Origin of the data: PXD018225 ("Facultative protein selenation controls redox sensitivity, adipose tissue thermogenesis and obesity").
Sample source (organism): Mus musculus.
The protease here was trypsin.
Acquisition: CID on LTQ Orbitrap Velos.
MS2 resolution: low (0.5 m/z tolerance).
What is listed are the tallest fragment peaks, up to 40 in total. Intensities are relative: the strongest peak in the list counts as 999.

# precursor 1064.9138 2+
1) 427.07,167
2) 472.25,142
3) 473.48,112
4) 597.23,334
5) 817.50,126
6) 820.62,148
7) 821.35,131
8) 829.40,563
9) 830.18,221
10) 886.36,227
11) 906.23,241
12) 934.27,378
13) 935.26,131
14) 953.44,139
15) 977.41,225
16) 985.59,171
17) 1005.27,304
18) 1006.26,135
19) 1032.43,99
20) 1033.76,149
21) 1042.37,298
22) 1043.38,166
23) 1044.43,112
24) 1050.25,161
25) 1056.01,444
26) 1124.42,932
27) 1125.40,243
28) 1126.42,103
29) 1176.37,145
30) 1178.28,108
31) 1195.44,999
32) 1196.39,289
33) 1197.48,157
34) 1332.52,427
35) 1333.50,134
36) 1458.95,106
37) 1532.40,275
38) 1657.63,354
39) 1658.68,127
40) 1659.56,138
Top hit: C[Nethylmaleimide]ENPC[Nethylmaleimide]HAGNC[Nethylmaleimide]QPC[Nethylmaleimide]PR
Conf.: 0.99
Molecular formula: C86H125N27O29S4 | Theoretical neutral mass: 2127.8019 Da | Error: +5.2 ppm | Share of listed intensity explained: 71% | Bond coverage: 7 of 14 | Protein match: Nuclear transcription factor, X-box binding-like 1 (Nfxl1, E9Q8I7) | Protein positions: 330-344 | Taxon: Mus musculus
Ion assignments:
472.25  b3
597.23  y4
829.40  y12^2+
886.36  y13^2+
906.23  a6
934.27  b6
935.26  b6 13C
953.44  y6
1005.27  b7
1006.26  b7 13C
1056.01  precursor-H2O^2+
1124.42  y8
1125.40  y8 13C
1176.37  b9
1195.44  y9
1196.39  y9 13C
1332.52  y10
1333.50  y10 13C
1532.40  b11
1657.63  y12
1658.68  y12 13C